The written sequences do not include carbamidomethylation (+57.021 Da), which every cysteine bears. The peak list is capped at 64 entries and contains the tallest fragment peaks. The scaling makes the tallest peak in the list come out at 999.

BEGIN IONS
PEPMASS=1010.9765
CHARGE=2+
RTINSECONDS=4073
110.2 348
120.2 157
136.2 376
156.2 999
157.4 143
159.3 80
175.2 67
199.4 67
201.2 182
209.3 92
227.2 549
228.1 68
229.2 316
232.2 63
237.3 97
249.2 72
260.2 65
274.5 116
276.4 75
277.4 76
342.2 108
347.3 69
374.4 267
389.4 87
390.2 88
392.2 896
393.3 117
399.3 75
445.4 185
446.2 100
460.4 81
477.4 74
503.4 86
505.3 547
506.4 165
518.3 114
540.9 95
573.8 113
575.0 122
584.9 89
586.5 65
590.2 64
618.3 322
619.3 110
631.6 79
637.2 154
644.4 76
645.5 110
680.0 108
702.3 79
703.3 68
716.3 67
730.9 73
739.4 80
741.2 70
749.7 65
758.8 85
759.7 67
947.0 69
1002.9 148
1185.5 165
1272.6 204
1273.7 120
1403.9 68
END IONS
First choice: DLYILMSHTSGSAAEAFAH
Estimated probability: 99%
Mods: none
Error: +1.2 ppm
Backbone bonds with an ion: 11 of 18
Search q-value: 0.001
Measured neutral mass: 2019.938 Da
Fragment assignments:
* 110.2 = imm H
* 120.2 = imm F
* 136.2 = imm Y
* 156.2 = y1
* 201.2 = a2
* 209.3 = y2-18
* 227.2 = y2
* 229.2 = b2
* 374.4 = y3 or b3-18
* 392.2 = b3
* 393.3 = b3+i
* 445.4 = y4
* 477.4 = a4
* 505.3 = b4
* 506.4 = b4+i
* 618.3 = b5
* 619.3 = b5+i
* 637.2 = y13^2
* 645.5 = y6
* 702.3 = y14^2
* 716.3 = y7
* 1002.9 = precursor-17^2
* 1185.5 = y12
* 1272.6 = y13
* 1273.7 = y13+i
* 1403.9 = y14

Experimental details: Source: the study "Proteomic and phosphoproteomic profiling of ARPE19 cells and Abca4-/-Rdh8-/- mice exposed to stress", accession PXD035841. The study's record names Homo sapiens and Mus musculus. Conditions of this sample: genotype: Abca4-/-Rdh8-/- double knockout; material: retina. The proteins were cleaved with trypsin. Fragmentation was carried out by HCD, with Orbitrap Fusion Lumos as the instrument. The fragment scans are low resolution (about ±0.5 m/z).